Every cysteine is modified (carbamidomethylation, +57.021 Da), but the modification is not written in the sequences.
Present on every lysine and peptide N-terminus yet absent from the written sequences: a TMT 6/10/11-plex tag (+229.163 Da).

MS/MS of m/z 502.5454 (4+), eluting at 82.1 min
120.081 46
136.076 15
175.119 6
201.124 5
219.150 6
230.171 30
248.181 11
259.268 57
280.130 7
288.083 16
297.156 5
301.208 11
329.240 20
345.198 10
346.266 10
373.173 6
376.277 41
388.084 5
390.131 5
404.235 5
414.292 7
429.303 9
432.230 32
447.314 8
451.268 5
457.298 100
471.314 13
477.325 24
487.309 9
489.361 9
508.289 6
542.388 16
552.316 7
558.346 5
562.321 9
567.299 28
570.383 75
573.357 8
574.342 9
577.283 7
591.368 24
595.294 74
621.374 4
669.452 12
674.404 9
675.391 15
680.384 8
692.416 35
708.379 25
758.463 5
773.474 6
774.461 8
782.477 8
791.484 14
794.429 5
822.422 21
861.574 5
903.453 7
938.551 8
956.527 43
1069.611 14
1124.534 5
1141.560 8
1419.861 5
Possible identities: {"VQLVGDDLFVTNTK": "99%"}
Elemental formula: C85[13C]8H153N19[15N]2O27
Calculated monoisotopic mass: 2006.1454 Da
Matched intensity: 55%
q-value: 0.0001
Protein's organism: Bacillus subtilis
Measured neutral mass: 2006.152 Da
Residues whose order the peaks leave open: G5-D7
Fragment assignments: 120.081 imm F; 201.124 int VT; 230.171 cleaved tag; 288.083 int GDD; 329.240 b1; 376.277 y1; 429.303 a2; 457.298 b2; 477.325 y2; 542.388 a3; 570.383 b3; 573.357 y3-18; 574.342 y3-17; 591.368 y3; 669.452 b4; 674.404 y4-18; 675.391 y4-17; 692.416 y4; 773.474 y5-18; 774.461 y5-17; 791.484 y5; 938.551 y6; 956.527 b7; 1069.611 b8

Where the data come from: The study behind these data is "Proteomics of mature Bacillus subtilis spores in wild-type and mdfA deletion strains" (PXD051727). The biological source of the sample is Bacillus subtilis PY79. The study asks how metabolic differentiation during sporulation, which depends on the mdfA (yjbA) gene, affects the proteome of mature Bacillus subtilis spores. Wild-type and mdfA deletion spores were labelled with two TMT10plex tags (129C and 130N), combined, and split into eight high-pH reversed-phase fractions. The sample: strain: PY79; material: mature spores; extract: high pH reversed-phase peptide fraction; fraction: 5. Digest: trypsin. The experiment used Orbitrap Fusion as its mass spectrometer.